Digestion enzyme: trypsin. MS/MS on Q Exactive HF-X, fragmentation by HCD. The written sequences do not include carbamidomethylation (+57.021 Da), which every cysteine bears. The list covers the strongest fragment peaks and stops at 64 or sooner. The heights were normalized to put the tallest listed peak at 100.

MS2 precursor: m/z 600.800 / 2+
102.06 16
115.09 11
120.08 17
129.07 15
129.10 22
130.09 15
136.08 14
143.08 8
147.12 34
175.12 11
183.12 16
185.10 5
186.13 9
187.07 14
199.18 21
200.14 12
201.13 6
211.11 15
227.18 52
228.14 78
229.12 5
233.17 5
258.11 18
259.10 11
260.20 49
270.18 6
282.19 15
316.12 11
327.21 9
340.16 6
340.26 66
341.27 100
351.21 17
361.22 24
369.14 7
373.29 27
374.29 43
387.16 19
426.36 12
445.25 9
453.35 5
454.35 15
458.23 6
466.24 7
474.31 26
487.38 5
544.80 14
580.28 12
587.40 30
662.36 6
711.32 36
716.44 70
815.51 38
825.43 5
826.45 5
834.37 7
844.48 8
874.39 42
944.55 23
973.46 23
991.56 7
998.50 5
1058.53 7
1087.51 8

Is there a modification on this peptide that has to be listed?
Modifications to report: none.

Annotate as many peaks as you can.
147.12  y1
351.21  y3
466.24  y4
580.28  y5
711.32  y6
874.39  y7
973.46  y8
1087.51  y9
228.14  b2
327.21  b3
129.10  y1-H2O
130.09  y1-NH3
211.11  b2-NH3
200.14  a2
120.08  imm. F
136.08  imm. Y

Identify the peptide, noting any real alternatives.
LNVYMNDGFK (prob. 0.99)

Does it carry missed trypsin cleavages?
None were missed.

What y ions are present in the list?
y1, y3, y4, y5, y6, y7, y8 and y9.

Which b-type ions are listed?
b2 and b3.

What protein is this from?
Cell division protein DivIB (divIB, A0A1D2KPT4, Brochothrix thermosphacta), residues 201 to 210.